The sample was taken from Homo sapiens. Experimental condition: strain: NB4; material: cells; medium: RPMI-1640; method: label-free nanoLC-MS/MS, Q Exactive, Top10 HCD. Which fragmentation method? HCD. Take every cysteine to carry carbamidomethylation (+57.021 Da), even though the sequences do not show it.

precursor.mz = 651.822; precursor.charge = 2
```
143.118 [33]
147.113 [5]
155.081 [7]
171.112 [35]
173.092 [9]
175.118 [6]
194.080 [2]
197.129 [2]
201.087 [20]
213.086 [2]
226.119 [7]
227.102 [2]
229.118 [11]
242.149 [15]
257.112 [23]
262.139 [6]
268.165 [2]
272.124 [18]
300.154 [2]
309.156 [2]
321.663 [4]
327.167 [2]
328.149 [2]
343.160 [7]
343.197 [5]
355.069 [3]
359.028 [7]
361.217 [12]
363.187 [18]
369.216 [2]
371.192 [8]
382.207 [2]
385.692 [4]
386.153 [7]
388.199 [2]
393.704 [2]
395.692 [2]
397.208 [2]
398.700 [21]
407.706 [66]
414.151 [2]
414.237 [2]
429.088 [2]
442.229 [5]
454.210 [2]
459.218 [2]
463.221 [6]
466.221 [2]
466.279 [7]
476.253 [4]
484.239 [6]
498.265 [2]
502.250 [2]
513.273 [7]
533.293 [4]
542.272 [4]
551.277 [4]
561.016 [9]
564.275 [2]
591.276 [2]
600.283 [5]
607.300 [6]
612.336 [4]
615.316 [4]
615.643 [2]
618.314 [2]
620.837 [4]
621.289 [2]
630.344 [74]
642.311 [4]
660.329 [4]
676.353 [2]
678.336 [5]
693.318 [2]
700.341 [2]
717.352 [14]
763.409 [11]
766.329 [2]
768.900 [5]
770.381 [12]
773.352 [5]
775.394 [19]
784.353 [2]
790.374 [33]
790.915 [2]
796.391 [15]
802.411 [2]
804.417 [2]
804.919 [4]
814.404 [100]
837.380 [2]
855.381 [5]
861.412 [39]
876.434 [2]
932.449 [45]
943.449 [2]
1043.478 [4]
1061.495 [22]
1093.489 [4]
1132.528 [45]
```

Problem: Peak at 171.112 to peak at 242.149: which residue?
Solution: Spacing 71.037 -> alanine (A), residue mass 71.037.

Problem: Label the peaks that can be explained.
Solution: y1 147.113 | y2 262.139 | y3 363.187 | y5 533.293 | y6 630.344 | y7 790.374 | y7++ 395.692 | y8 861.412 | y9 932.449 | y10 1061.495 | y11 1132.528 | b2 171.112 | b3 242.149 | b4 371.192 | b5 442.229 | y6-H2O 612.336 | y7-NH3 773.352 | y10-H2O 1043.478 | y12-H2O++ 607.300 | a2 143.118 | a4 343.197 | a5 414.237 | internal PG 155.081 | internal AE-CO 173.092 | internal AE 201.087 | internal PGI 268.165 | internal AEA 272.124 | internal VAE 300.154 | internal AEAA 343.160 | internal PGIT 369.216 | internal PGITD 484.239

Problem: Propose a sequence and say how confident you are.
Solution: AVAEAACPGITDK
How sure: confident